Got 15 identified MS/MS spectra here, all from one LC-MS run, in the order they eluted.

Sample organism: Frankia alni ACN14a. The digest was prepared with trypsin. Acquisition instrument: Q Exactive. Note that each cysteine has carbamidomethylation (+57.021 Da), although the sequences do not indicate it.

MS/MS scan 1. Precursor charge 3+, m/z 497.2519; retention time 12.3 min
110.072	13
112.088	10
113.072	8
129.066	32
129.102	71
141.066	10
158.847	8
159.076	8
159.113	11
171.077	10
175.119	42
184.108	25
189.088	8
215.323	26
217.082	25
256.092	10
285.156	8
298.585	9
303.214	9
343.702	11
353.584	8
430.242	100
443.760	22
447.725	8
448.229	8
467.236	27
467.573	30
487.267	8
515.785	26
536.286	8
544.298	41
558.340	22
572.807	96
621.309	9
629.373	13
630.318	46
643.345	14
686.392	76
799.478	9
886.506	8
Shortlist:
1. AGTDGGGSSLGAKPTGR isolated at M+1	0.99
Assignments:
m/z 175.12: y1
m/z 430.24: y4
m/z 558.34: y5
m/z 629.37: y6
m/z 686.39: y7
m/z 343.70: y7++
m/z 799.48: y8
m/z 886.51: y9
m/z 443.76: y9++
m/z 515.79: y11++
m/z 544.30: y12++
m/z 572.81: y13++
m/z 630.32: y14++
m/z 129.07: b2
m/z 621.31: y14-H2O++
m/z 141.07: internal GT-H2O
m/z 159.08: internal GT
m/z 189.09: internal TD-CO
m/z 217.08: internal TD
m/z 112.09: Imm-R-NH3

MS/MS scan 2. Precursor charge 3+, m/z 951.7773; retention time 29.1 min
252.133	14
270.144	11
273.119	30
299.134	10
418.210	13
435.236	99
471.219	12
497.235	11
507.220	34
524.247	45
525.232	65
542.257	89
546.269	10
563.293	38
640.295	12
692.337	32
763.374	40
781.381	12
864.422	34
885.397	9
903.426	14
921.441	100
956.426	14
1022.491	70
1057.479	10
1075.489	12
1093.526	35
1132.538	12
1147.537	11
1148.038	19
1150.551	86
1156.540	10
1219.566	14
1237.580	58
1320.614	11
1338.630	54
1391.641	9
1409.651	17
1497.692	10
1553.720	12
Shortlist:
1. TGNPTAPAATSETTGSATSGATGTAEQPYR	0.99
Assignments:
m/z 435.24: y3
m/z 563.29: y4
m/z 692.34: y5
m/z 763.37: y6
m/z 864.42: y7
m/z 921.44: y8
m/z 1022.49: y9
m/z 1093.53: y10
m/z 1150.55: y11
m/z 1237.58: y12
m/z 1338.63: y13
m/z 1553.72: y16
m/z 1156.54: y24++
m/z 273.12: b3
m/z 471.22: b5
m/z 542.26: b6
m/z 781.38: b9
m/z 418.21: y3-NH3
m/z 546.27: y4-NH3
m/z 903.43: y8-H2O
m/z 1132.54: y11-H2O
m/z 1219.57: y12-H2O
m/z 1320.61: y13-H2O
m/z 1147.54: y24-H2O++
m/z 524.25: b6-H2O
m/z 525.23: b6-NH3
m/z 1497.69: b17-H2O
m/z 252.13: internal PTA-H2O
m/z 270.14: internal PTA
m/z 1148.04: y24-H2O++ M+1

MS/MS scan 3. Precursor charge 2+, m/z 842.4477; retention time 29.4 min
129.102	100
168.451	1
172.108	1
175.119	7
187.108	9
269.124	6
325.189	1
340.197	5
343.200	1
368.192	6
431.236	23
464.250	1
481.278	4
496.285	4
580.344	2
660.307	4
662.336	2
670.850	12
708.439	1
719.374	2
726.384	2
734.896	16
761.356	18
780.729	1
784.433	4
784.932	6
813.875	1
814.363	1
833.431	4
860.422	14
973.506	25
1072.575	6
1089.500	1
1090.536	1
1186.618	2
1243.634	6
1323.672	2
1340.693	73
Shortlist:
1. DVKPGNVLVTNDGQAR isolated at M+1	0.99
Assignments:
m/z 175.12: y1
m/z 431.24: y4
m/z 660.31: y6
m/z 761.36: y7
m/z 860.42: y8
m/z 973.51: y9
m/z 1072.58: y10
m/z 1186.62: y11
m/z 1243.63: y12
m/z 1340.69: y13
m/z 670.85: y13++
m/z 734.90: y14++
m/z 784.43: y15++
m/z 343.20: b3
m/z 719.37: b14++
m/z 1323.67: y13-NH3
m/z 662.34: y13-NH3++
m/z 726.38: y14-NH3++
m/z 325.19: b3-H2O
m/z 187.11: a2
m/z 833.43: precursor-NH3++
m/z 269.12: internal PGN
m/z 368.19: internal PGNV
m/z 481.28: internal PGNVL
m/z 580.34: internal PGNVLV
m/z 784.93: y15++ M+1

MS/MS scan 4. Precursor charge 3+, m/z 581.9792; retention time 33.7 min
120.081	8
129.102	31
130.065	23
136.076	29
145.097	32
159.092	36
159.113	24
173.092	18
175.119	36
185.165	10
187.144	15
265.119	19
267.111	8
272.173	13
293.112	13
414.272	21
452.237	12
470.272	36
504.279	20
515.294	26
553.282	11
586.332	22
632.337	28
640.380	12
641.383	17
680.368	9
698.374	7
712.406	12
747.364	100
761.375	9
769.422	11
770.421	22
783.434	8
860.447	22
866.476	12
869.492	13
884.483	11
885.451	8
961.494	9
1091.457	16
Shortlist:
1. SVKVPGSGATIN(+0.98)QSLER	0.98
Assignments:
m/z 175.12: y1
m/z 504.28: y4
m/z 632.34: y5
m/z 747.36: y6
m/z 860.45: y7
m/z 961.49: y8
m/z 414.27: b4
m/z 712.41: b8
m/z 783.43: b9
m/z 884.48: b10
m/z 866.48: b10-H2O
m/z 159.11: a2
m/z 145.10: internal AT-CO
m/z 173.09: internal AT

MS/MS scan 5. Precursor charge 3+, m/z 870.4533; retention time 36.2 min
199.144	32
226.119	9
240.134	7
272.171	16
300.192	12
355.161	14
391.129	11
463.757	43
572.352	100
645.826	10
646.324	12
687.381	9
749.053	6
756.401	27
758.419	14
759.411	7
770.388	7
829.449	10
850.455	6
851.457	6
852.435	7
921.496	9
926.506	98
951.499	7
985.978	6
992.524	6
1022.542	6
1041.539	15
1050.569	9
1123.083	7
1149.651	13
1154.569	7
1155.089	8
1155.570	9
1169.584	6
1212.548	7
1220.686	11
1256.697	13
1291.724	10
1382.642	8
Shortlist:
1. VVTPQIHQFVAAM(+15.99)QDPAADPATKR isolated at M+2	0.98
Assignments:
m/z 572.35: y5
m/z 687.38: y6
m/z 758.42: y7
m/z 829.45: y8
m/z 926.51: y9
m/z 463.76: y9++
m/z 1041.54: y10
m/z 1169.58: y11
m/z 1154.57: y21++
m/z 199.14: b2
m/z 300.19: b3
m/z 1050.57: b9
m/z 1149.65: b10
m/z 1220.69: b11
m/z 1291.72: b12
m/z 770.39: y15-H2O++
m/z 226.12: internal PQ
m/z 240.13: internal PAA
m/z 355.16: internal DPAA
m/z 391.13: internal M(+15.99)QD

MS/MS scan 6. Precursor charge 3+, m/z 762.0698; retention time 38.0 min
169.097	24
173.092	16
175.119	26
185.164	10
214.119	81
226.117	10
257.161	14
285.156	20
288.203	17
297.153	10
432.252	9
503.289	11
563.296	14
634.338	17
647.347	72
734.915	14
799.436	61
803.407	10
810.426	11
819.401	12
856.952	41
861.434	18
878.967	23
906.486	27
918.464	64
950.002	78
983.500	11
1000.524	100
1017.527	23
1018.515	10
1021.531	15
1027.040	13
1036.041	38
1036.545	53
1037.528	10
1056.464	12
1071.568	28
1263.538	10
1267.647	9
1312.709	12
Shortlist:
1. AAAATSVDERPVVVGVDGSAGSLR	0.99
Assignments:
m/z 175.12: y1
m/z 288.20: y2
m/z 432.25: y4
m/z 503.29: y5
m/z 647.35: y7
m/z 861.43: y9
m/z 918.46: y10
m/z 1017.53: y11
m/z 1312.71: y14
m/z 734.92: y15++
m/z 799.44: y16++
m/z 856.95: y17++
m/z 906.49: y18++
m/z 950.00: y19++
m/z 1000.52: y20++
m/z 1036.04: y21++
m/z 1071.57: y22++
m/z 214.12: b3
m/z 285.16: b4
m/z 634.34: b13++
m/z 1027.04: y21-H2O++
m/z 810.43: b17-H2O++
m/z 257.16: a4
m/z 173.09: internal AT
m/z 1036.55: y21++ M+1

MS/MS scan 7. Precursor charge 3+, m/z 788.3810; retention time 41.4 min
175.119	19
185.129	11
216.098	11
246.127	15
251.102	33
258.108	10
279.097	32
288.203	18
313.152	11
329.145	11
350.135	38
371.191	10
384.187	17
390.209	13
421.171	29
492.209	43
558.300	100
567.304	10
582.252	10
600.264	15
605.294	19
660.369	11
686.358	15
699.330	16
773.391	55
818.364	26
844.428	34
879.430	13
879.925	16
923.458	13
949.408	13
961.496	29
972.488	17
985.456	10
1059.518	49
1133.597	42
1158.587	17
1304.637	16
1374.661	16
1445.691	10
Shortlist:
1. DYAAALPSQASEVSQASQPAGGTR isolated at M+1	0.99
Assignments:
m/z 175.12: y1
m/z 390.21: y4
m/z 558.30: y6
m/z 686.36: y7
m/z 773.39: y8
m/z 844.43: y9
m/z 972.49: y10
m/z 1059.52: y11
m/z 1158.59: y12
m/z 1374.66: y14
m/z 1445.69: y15
m/z 879.43: y18++
m/z 279.10: b2
m/z 350.14: b3
m/z 421.17: b4
m/z 492.21: b5
m/z 605.29: b6
m/z 251.10: a2
m/z 185.13: internal AL
m/z 216.10: internal SQ
m/z 313.15: internal PSQ
m/z 384.19: internal PSQA
m/z 600.26: internal PSQASE
m/z 879.93: y18++ M+1

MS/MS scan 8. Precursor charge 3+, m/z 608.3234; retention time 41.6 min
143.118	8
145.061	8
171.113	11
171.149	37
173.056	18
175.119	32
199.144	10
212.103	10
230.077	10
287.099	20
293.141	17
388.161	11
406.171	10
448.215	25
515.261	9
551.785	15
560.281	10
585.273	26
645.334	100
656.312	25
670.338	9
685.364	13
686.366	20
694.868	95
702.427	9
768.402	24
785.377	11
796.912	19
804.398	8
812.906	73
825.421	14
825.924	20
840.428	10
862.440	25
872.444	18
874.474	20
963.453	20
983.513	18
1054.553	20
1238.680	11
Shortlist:
1. VVGLDRDLDALAHSGER	0.90
Assignments:
m/z 175.12: y1
m/z 448.22: y4
m/z 585.27: y5
m/z 293.14: y5++
m/z 656.31: y6
m/z 840.43: y8
m/z 670.34: y12++
m/z 812.91: y15++
m/z 862.44: y16++
m/z 199.14: b2
m/z 983.51: b9
m/z 1054.55: b10
m/z 1238.68: b12
m/z 804.40: y15-NH3++
m/z 171.15: a2

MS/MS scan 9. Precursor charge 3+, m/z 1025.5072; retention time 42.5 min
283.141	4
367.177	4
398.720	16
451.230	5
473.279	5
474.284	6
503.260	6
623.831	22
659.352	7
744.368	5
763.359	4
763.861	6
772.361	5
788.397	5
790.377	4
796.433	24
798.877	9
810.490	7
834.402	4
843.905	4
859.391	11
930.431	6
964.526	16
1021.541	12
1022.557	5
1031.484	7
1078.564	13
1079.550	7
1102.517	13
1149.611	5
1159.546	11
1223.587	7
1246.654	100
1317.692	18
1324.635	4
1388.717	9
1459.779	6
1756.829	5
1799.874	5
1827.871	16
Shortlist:
1. TGRNDTVDATAGPWTAAAAPAGGPAPPVSGRPS isolated at M+1	0.99
Assignments:
m/z 503.26: y5
m/z 796.43: y8
m/z 398.72: y8++
m/z 964.53: y10
m/z 1021.54: y11
m/z 1078.56: y12
m/z 1149.61: y13
m/z 1246.65: y14
m/z 623.83: y14++
m/z 1317.69: y15
m/z 659.35: y15++
m/z 1388.72: y16
m/z 1459.78: y17
m/z 744.37: b7
m/z 859.39: b8
m/z 930.43: b9
m/z 1031.48: b10
m/z 1102.52: b11
m/z 1159.55: b12
m/z 772.36: b15++
m/z 1756.83: b18
m/z 1827.87: b19
m/z 763.36: b15-H2O++
m/z 763.86: b15-NH3++
m/z 798.88: b16-H2O++
m/z 834.40: b17-H2O++
m/z 1799.87: a19
m/z 283.14: internal PAGG
m/z 451.23: internal PAGGPA

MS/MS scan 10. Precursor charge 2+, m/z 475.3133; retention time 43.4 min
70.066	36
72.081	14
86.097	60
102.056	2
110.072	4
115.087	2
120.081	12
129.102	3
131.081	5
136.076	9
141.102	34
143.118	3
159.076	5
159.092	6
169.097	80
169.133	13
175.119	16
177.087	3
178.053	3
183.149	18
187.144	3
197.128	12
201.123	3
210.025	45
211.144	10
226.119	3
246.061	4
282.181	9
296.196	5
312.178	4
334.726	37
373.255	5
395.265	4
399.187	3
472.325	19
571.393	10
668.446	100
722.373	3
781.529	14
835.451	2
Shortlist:
1. APLPVVVVR	0.99
Assignments:
m/z 175.12: y1
m/z 373.26: y3
m/z 472.33: y4
m/z 571.39: y5
m/z 668.45: y6
m/z 334.73: y6++
m/z 781.53: y7
m/z 169.10: b2
m/z 282.18: b3
m/z 141.10: a2
m/z 169.13: internal PV-CO
m/z 183.15: internal PL-CO
m/z 197.13: internal PV
m/z 211.14: internal PL
m/z 296.20: internal PVV
m/z 395.27: internal PVVV
m/z 70.07: Imm-P
m/z 72.08: Imm-V
m/z 86.10: Imm-L/I

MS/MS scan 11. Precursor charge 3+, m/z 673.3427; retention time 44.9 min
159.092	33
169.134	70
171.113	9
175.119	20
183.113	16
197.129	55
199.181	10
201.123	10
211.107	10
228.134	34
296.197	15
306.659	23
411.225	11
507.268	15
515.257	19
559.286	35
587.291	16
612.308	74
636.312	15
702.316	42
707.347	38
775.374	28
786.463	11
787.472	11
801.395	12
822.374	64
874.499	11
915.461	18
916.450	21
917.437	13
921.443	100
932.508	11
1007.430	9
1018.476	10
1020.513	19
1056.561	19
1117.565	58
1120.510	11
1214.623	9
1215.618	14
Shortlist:
1. GVRPAVSFGQGWYPPEGGR isolated at M+1	0.90
Assignments:
m/z 175.12: y1
m/z 515.26: y5
m/z 612.31: y6
m/z 306.66: y6++
m/z 775.37: y7
m/z 1018.48: y9
m/z 1056.56: b11
m/z 559.29: internal PAVSFG
m/z 159.09: Imm-W

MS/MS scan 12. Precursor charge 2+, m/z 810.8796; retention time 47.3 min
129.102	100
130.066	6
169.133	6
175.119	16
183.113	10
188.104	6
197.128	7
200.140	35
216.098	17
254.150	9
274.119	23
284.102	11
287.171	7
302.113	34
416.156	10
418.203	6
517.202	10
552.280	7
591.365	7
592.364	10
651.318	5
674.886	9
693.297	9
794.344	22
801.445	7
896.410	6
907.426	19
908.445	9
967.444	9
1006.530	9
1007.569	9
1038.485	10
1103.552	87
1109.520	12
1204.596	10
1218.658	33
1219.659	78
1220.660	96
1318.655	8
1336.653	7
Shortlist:
1. DWNTPVLTCSAAER isolated at M+1	0.99
Assignments:
m/z 175.12: y1
m/z 693.30: y6
m/z 794.34: y7
m/z 907.43: y8
m/z 1103.55: y10
m/z 552.28: y10++
m/z 1204.60: y11
m/z 1318.66: y12
m/z 302.11: b2
m/z 416.16: b3
m/z 517.20: b4
m/z 651.32: y12-NH3++
m/z 284.10: b2-H2O
m/z 274.12: a2

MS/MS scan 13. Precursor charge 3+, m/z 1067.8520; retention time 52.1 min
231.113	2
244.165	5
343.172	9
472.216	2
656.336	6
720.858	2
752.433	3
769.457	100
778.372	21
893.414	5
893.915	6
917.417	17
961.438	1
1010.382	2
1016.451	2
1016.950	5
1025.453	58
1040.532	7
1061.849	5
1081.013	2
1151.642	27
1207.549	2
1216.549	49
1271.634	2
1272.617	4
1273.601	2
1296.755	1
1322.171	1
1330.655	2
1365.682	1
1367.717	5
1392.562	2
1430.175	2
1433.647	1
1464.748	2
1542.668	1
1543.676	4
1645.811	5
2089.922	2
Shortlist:
1. RADEVGALLDRDEDYDTDPIGDPPITVSR isolated at M+1	0.90
Assignments:
m/z 769.46: y7
m/z 1151.64: y11
m/z 1367.72: y13
m/z 1645.81: y15
m/z 1081.01: y19++
m/z 343.17: b3
m/z 472.22: b4
m/z 1040.53: b10
m/z 656.34: b12++
m/z 720.86: b13++
m/z 778.37: b14++
m/z 917.42: b16++
m/z 1025.45: b18++
m/z 1216.55: b22++
m/z 752.43: y7-NH3
m/z 1016.45: b18-H2O++
m/z 1016.95: b18-NH3++
m/z 1207.55: b22-H2O++
m/z 1061.85: precursor-NH3+++

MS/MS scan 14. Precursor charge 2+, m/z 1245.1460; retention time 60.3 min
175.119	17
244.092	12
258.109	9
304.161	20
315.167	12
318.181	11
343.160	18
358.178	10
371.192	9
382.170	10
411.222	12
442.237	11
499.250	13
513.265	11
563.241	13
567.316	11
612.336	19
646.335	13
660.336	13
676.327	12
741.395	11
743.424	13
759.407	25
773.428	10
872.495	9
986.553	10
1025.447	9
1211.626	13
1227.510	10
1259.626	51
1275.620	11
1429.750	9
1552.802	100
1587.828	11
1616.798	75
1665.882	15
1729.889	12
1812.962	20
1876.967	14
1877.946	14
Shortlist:
1. AGDVVGIFLPM(+15.99)IPEVAAAMLACAR isolated at M+1	0.85
Assignments:
m/z 175.12: y1
m/z 1259.63: y12
m/z 1616.80: y15
m/z 1729.89: y16
m/z 1876.97: y17
m/z 244.09: b3
m/z 343.16: b4
m/z 442.24: b5
m/z 499.25: b6
m/z 612.34: b7
m/z 759.41: b8
m/z 872.50: b9
m/z 1552.80: y15-CH4SO
m/z 1665.88: y16-CH4SO
m/z 1812.96: y17-CH4SO
m/z 741.40: b8-H2O
m/z 1211.63: b12-H2O
m/z 315.17: a4
m/z 318.18: internal GIF
m/z 358.18: internal LPM(+15.99)
m/z 371.19: internal GDVV

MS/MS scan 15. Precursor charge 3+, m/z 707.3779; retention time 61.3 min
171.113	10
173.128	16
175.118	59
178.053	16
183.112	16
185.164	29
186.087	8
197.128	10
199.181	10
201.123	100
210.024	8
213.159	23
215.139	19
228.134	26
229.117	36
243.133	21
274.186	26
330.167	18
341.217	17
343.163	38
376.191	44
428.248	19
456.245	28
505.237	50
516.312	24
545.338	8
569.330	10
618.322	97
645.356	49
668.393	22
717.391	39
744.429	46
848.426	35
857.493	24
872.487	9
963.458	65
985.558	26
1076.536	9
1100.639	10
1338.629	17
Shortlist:
1. DIGGIIVIDFIDMVLESNR isolated at M+1	0.99
Assignments:
m/z 175.12: y1
m/z 376.19: y3
m/z 505.24: y4
m/z 618.32: y5
m/z 717.39: y6
m/z 848.43: y7
m/z 963.46: y8
m/z 1076.54: y9
m/z 1338.63: y11
m/z 229.12: b2
m/z 343.16: b4
m/z 456.25: b5
m/z 569.33: b6
m/z 668.39: b7
m/z 201.12: a2
m/z 428.25: a5
m/z 171.11: internal IG
m/z 185.16: internal IV-CO
m/z 213.16: internal IV
m/z 215.14: internal LE-CO
m/z 228.13: internal IGG
m/z 243.13: internal LE
m/z 330.17: internal LES
m/z 341.22: internal IGGI